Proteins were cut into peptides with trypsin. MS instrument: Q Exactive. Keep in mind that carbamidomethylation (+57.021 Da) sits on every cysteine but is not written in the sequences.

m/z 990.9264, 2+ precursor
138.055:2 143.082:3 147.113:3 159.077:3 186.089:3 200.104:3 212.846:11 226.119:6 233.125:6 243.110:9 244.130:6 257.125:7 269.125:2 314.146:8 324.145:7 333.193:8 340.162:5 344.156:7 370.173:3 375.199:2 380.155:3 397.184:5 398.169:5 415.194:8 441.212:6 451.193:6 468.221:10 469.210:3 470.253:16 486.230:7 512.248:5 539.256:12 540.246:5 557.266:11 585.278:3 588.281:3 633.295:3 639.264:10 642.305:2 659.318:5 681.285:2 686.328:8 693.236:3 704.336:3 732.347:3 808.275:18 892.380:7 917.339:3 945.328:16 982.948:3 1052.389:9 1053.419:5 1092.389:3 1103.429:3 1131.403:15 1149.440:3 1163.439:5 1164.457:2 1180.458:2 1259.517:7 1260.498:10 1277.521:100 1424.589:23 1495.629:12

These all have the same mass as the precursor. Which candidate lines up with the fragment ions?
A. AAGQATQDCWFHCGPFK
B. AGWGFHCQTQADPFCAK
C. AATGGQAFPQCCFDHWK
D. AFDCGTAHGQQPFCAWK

C: AATGGQAFPQCCFDHWK.

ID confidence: 99%
Labelled peaks: 143.082 b2, 147.113 y1, 159.077 int. TG, 186.089 int. GQ, 200.104 int. QA, 226.119 b3-H2O, 243.110 int. GGQ, 244.130 b3, 257.125 int. GQA, 314.146 int. GGQA, 324.145 int. HW, 333.193 y2, 340.162 b5-H2O, 344.156 int. TGGQ, 468.221 b6-H2O, 469.210 b6-NH3, 470.253 y3, 486.230 b6, 539.256 b7-H2O, 540.246 b7-NH3, 557.266 b7, 585.278 y4, 639.264 y9++, 686.328 b8-H2O, 704.336 b8, 732.347 y5, 808.275 int. PQCCFD, 892.380 y6, 1163.439 y8-NH3, 1180.458 y8, 1259.517 y9-H2O, 1260.498 y9-NH3, 1277.521 y9, 1424.589 y10, 1495.629 y11